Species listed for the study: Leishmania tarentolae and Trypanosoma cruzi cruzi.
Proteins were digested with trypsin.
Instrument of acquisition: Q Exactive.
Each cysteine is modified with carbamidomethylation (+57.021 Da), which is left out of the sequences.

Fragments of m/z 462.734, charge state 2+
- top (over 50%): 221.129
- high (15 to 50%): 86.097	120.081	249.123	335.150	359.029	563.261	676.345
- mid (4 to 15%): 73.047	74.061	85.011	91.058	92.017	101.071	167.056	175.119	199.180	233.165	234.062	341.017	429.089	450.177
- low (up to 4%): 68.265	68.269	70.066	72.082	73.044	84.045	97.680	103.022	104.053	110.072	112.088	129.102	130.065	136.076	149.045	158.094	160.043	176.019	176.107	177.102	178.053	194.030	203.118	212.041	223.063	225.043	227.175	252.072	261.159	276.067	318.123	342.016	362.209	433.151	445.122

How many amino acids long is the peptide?
The peptide has 7 residues.

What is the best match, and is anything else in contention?
TFIIDCR 0.99

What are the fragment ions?
  74.061 a1
  86.097 imm L/I
  112.088 imm R-NH3
  120.081 imm F
  158.094 y1-NH3
  175.119 y1
  199.180 II-CO internal
  221.129 a2
  227.175 II internal
  233.165 FI-CO internal
  249.123 b2
  261.159 FI internal
  276.067 DC internal
  318.123 y2-NH3
  335.150 y2
  362.209 b3
  433.151 y3-NH3
  450.177 y3
  563.261 y4
  676.345 y5

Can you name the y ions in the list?
y1, y2, y3, y4 and y5.

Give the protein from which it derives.
Rhodanese domain-containing protein (LtaPh_3035700, A0A640KTV9, Leishmania tarentolae), residues 81 to 87.